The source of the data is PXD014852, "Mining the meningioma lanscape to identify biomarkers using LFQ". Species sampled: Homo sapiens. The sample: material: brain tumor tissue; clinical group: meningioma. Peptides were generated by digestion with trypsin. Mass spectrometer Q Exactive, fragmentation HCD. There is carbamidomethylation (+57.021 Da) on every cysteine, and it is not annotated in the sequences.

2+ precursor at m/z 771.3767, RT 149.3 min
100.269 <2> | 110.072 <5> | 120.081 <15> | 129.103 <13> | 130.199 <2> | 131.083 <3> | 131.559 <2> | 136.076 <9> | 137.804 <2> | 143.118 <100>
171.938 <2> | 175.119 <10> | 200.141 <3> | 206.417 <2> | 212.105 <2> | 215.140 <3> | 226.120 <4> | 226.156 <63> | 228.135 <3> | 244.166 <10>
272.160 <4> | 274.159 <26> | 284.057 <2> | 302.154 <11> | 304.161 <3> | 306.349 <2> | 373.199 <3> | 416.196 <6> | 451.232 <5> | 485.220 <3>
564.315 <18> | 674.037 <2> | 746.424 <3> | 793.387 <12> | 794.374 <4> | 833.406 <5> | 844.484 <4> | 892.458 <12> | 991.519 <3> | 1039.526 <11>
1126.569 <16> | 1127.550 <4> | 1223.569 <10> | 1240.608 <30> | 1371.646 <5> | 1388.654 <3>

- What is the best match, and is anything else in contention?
  GIMNSFVNDIFER
Estimated probability: 99%

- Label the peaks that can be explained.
  120.08 imm(F) | 143.12 a(2) | 175.12 y(1) | 274.16 a(3) | 302.15 b(3) | 304.16 y(2) | 416.20 b(4) | 451.23 y(3) | 485.22 b(5)-H2O | 564.32 y(4) | 793.39 y(6) | 892.46 y(7) | 1039.53 y(8) | 1126.57 y(9) | 1223.57 y(10)-NH3 | 1240.61 y(10) | 1371.65 y(11)

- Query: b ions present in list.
  b3 and b4.

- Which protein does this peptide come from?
  Histone H2B type 3-B (H2BC26, Q8N257), residues 61 to 73 (other genes whose proteins hold it: 13).

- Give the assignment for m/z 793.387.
  m/z 793.387 is assigned as y(6), that is, the last 6 residues (NDIFER), charge 1+.